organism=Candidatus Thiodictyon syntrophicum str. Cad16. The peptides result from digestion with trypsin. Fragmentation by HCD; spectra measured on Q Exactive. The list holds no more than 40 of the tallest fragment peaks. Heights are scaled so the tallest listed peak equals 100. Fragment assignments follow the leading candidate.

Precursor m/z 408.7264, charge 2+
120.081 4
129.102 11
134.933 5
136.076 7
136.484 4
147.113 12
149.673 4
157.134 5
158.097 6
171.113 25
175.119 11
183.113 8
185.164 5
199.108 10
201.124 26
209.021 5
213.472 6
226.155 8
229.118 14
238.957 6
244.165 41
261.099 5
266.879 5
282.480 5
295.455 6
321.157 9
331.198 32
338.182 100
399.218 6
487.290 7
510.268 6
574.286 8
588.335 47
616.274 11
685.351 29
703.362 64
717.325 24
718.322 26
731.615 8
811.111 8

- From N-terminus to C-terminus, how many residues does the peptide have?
  8 residues.

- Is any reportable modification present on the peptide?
  None to report.

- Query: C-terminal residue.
  Lysine (K).

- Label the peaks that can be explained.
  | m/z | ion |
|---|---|
| 129.102 | y(1)-H2O+ |
| 147.113 | y(1)+ |
| 201.124 | a(2)+ |
| 226.155 | y(2)-H2O+ |
| 229.118 | b(2)+ |
| 244.165 | y(2)+ |
| 331.198 | y(3)+ |
| 487.290 | y(5)+ |
| 588.335 | y(6)+ |
| 685.351 | y(7)-H2O+ |
| 703.362 | y(7)+ |

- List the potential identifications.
  1. IDTGVSPK (prob. 99%)

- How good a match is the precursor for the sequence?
  The theoretical value, m/z 408.7267, yields a relative error of -0.8 ppm.